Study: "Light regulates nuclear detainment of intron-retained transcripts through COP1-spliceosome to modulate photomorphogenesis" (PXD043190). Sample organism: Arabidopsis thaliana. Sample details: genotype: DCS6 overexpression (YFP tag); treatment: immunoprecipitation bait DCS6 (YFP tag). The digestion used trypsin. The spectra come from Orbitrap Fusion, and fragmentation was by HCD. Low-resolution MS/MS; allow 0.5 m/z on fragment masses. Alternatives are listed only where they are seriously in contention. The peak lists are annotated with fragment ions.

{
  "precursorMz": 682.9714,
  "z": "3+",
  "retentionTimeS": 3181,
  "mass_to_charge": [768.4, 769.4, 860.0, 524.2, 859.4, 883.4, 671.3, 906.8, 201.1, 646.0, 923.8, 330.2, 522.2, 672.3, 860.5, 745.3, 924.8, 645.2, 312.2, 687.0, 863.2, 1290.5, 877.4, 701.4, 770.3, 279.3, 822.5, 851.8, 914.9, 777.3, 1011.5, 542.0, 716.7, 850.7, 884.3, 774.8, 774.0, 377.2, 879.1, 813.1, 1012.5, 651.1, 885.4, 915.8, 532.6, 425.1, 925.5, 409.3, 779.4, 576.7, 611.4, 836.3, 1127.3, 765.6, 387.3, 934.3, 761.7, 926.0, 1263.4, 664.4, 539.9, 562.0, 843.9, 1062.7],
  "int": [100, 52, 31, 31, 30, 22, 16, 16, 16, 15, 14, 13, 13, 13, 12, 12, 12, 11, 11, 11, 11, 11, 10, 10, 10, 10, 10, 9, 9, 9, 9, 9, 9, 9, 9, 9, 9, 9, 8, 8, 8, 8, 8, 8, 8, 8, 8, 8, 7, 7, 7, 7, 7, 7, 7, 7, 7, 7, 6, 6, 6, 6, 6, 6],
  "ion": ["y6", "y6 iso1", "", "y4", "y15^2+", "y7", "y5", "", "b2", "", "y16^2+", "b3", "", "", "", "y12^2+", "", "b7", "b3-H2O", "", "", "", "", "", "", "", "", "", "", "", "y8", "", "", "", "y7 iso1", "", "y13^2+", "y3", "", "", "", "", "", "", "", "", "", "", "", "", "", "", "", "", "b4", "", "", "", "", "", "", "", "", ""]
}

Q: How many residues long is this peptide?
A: It has 18 residues.

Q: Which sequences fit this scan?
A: EAEGNGSIYDKDPFFSDR 99%

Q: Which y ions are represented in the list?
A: y3, y4, y5, y6, y7, y8, y12, y13, y15 and y16.

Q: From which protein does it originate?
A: Oxysterol-binding protein-related protein 1D (ORP1D, Q9SAF0), residues 386 to 403 (not unique: other genes encoding it, 1).

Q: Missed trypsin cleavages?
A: 1, namely after K11.